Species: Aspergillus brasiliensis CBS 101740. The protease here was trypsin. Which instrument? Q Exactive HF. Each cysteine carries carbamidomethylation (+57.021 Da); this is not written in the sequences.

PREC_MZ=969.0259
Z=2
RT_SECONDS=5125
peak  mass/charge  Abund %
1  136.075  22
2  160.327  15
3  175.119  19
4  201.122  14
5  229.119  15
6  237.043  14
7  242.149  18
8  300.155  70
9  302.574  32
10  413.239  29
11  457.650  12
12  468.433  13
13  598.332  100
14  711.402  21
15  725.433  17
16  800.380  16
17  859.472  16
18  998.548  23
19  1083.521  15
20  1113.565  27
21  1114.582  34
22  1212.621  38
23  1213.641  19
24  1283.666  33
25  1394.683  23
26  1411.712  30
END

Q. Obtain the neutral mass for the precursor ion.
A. The value is 1936.037 Da, the product of (m/z − 1.00728) and 2.

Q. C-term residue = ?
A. Arginine, symbol R.

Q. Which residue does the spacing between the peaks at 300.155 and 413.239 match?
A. The gap amounts to 113.084; the matching residue is leucine or isoleucine (L/I) at residue mass 113.084.

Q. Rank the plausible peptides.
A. IDALLQAVDTWIPTPQR, 0.99

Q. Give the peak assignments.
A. 175.119 [y1]; 201.122 [a2]; 229.119 [b2]; 242.149 [LQ internal]; 300.155 [b3]; 413.239 [b4]; 598.332 [y5]; 711.402 [y6]; 725.433 [b7]; 998.548 [y8]; 1113.565 [y9]; 1212.621 [y10]; 1283.666 [y11]; 1394.683 [y12-NH3]; 1411.712 [y12]

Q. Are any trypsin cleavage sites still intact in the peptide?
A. The peptide contains none.

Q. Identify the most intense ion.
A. m/z 598.332 represents y5, namely the last 5 residues (PTPQR), charge 1+.

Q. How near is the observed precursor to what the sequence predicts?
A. The calculated m/z equals 969.0282; accordingly, the error equals -2.4 ppm.

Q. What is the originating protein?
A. Elongation factor Tu (ASPBRDRAFT_122169, A0A1L9UQ07), residues 231 to 247.